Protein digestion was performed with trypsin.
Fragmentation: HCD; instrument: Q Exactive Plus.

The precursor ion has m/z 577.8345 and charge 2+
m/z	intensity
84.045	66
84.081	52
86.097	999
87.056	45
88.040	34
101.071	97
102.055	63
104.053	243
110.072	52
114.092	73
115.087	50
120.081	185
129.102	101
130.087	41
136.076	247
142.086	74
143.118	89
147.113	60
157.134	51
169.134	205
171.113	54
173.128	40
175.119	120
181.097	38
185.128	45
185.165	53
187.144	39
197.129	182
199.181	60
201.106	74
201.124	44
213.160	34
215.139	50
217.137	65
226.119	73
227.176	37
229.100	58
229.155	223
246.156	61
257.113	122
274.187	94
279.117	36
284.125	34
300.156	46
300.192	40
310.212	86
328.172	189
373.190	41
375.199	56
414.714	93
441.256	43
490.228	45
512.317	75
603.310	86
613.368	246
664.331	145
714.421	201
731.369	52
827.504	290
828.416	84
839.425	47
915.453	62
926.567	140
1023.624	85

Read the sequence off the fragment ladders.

The precursor's neutral mass is 1153.654 Da, given m/z 577.8345 and charge 2+.

The y ions, taken from the C-terminus, build up from water plus a proton (19.018):
y1 175.119: +156.101 = R
y2 274.187: +99.068 = V
y(n) 613.368: +339.181 = an unresolved gap
y(n) 714.421: +101.053 = T
y(n) 827.504: +113.083 = L/I
y(n) 926.567: +99.063 = V
y(n) 1023.624: +97.057 = P
Subtract the last y ion from the whole peptide (MH+): 131.04 = M

Take a proton (1.007) as the start and read the b series from the N-terminus:
b2 229.100: +228.093 = perhaps D + L/I, or E + V, or M + P, or N + N (order unknown)
b3 328.172: +99.072 = V
b4 441.256: +113.084 = L/I

These steps get as far as MPVLT{339.181}VR, leaving the gaps open. Mass does not tell L from I, so L stands for either.

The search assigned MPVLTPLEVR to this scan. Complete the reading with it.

PLE accounts for the 339.181 gap (calc. 339.179).
Total: 1153.653 Da calculated, 1153.654 Da from the precursor.

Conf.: high
Peak labels: immonium E-H2O = 84.045, immonium L/I = 86.097, immonium E = 102.055, immonium M = 104.053, int(PV-CO) = 169.134, y1 = 175.119, int(VL-CO) = 185.165, int(LT-CO) = 187.144, int(PV) = 197.129, a2 = 201.106, int(VL) = 213.160, int(LT) = 215.139, b2 = 229.100, y2 = 274.187, int(PVL) = 310.212, b3 = 328.172, b4 = 441.256, y9(2+) = 512.317, y5 = 613.368, y6 = 714.421, y7 = 827.504, y8 = 926.567, y9 = 1023.624
Further peaks fit a co-eluting peptide: IMQINTLSPQLDEAR/3 at m/z 576.97, with y2 = 246.156, b3 = 373.190, y3 = 375.199, y4 = 490.228, y5 = 603.310, y6 = 731.369, y8 = 915.453